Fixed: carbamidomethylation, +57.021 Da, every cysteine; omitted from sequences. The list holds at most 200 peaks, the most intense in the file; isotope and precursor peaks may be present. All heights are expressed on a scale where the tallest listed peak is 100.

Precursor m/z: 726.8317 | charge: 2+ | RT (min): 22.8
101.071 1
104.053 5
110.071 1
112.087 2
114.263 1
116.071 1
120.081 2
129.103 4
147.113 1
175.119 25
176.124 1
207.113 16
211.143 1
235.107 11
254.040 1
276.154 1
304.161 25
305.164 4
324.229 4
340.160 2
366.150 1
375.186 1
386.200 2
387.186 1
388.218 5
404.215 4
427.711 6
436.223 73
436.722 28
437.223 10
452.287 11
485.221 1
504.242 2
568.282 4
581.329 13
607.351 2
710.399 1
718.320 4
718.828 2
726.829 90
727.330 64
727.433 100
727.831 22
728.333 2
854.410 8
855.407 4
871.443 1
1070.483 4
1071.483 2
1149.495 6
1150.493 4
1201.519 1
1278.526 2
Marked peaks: y1 +R at 175.119, y2 +E at 304.161, y4 +AE at 504.242, y7 +PNR at 871.443, y7(2+) at 436.223, b2 +SF at 235.107, b3 +M at 366.150, b10 at 1149.495, y7-NH3 at 854.410, y7-NH3(2+) at 427.711, y8-NH3(2+) at 485.221, y9-NH3 at 1070.483, y10-NH3 at 1201.519, a2 at 207.113, precursor-NH3(2+) at 718.320, precursor(2+) at 726.829, internal-PNRAE at 568.282, imm(M) at 104.053, imm(R-NH3) at 112.087, imm(F) at 120.081, y1 iso1 at 176.124, y2 iso1 at 305.164, y7(2+) iso1 at 436.722, y7(2+) iso2 at 437.223, precursor(2+) iso1 at 727.330, precursor(2+) iso2 at 727.831, precursor(2+) iso3 at 728.333, y7-NH3 iso1 at 855.407, y9-NH3 iso1 at 1071.483, b10 iso1 at 1150.493
Peptide call: SFMTDPNRAEER
Conf.: very strong
Molecular formula: C59H93N19O22S
Monoisotopic mass: 1451.6463 Da
Precursor mass error: +1.7 ppm
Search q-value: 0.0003
Protein: Hydrolase, alpha/beta fold family (MXAN_7232, Q1CW78)
Taxon: Myxococcus xanthus
Stretches of unproven order: S1-F2, T4-D5, P6-R8, A9-E10

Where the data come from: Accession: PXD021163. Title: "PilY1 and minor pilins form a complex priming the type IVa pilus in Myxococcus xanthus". The specimen is from Myxococcus xanthus DK 1622. Sample details: strain: DK1622 derivative. Cleaved with trypsin. Acquired on Q Exactive.